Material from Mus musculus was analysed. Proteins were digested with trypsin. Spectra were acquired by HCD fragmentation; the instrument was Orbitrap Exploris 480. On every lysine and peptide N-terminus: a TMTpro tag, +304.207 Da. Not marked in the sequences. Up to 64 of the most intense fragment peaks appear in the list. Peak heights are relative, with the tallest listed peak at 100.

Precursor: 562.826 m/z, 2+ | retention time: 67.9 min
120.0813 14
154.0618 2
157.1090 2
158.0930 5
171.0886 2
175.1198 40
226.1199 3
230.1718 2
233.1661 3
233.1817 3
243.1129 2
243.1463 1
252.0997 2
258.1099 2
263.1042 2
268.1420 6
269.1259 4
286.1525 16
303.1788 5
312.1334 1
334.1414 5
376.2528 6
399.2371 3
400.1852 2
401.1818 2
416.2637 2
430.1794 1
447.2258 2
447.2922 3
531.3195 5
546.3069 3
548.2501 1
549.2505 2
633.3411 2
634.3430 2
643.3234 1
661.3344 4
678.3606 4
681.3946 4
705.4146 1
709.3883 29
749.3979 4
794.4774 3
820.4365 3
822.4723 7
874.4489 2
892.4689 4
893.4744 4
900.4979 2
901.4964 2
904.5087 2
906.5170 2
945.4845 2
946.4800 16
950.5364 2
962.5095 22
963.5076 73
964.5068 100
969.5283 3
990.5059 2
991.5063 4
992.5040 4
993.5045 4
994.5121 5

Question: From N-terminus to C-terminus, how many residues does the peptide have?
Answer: A total of 7 residues.

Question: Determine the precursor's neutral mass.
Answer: 1123.637 Da, calculated as (m/z − 1.00728) × 2.

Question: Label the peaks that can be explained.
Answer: 120.08 imm. F | 157.11 y1-H2O | 158.09 y1-NH3 | 175.12 y1 | 286.15 y2-NH3 | 303.18 y2 | 334.14 int(ADF) | 376.25 b1 | 399.24 y3-NH3 | 416.26 y3 | 447.23 int(ADFI) | 447.29 b2 | 546.31 y4-NH3 | 661.33 y5-NH3 | 678.36 y5 | 681.39 a4 | 709.39 b4 | 749.40 y6 | 794.48 a5 | 822.47 b5 | 950.54 b6

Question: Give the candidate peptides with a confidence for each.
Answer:
#1 AADFIQR [0.90]

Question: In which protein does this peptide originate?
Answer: Glutamate receptor ionotropic, NMDA 2A (Grin2a, P35436), residues 921 to 927.

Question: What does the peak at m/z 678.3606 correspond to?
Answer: m/z 678.3606: y5, the last 5 residues (DFIQR), charge 1+.

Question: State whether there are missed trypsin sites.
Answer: No missed sites.